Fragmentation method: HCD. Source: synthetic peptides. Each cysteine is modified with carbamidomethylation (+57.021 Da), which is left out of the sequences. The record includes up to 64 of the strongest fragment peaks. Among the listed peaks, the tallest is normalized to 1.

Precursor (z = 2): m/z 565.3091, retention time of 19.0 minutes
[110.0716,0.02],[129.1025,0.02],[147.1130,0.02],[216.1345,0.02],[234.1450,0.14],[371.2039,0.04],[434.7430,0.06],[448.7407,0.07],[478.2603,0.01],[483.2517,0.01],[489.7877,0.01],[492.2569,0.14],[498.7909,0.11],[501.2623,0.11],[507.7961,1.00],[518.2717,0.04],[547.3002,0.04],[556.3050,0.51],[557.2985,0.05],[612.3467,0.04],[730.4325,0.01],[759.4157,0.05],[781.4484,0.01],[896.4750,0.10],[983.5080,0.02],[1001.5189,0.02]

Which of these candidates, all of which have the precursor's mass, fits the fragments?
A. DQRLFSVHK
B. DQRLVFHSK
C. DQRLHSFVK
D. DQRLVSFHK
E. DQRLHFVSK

B fits best. The matched b and y ions number 5 for A, 11 for B, 5 for C, 7 for D and 8 for E.

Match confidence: very high, 99%
Annotated peaks: [(110.0716, "imm. H"), (129.1025, "y1-18"), (147.1130, "y1"), (216.1345, "y2-18"), (234.1450, "y2"), (371.2039, "y3"), (448.7407, "b7^2+"), (483.2517, "b8-18^2+"), (492.2569, "b8^2+"), (498.7909, "y8-18^2+"), (507.7961, "y8^2+"), (518.2717, "y4"), (556.3050, "parent-18^2+"), (612.3467, "b5"), (759.4157, "b6"), (896.4750, "b7"), (983.5080, "b8")]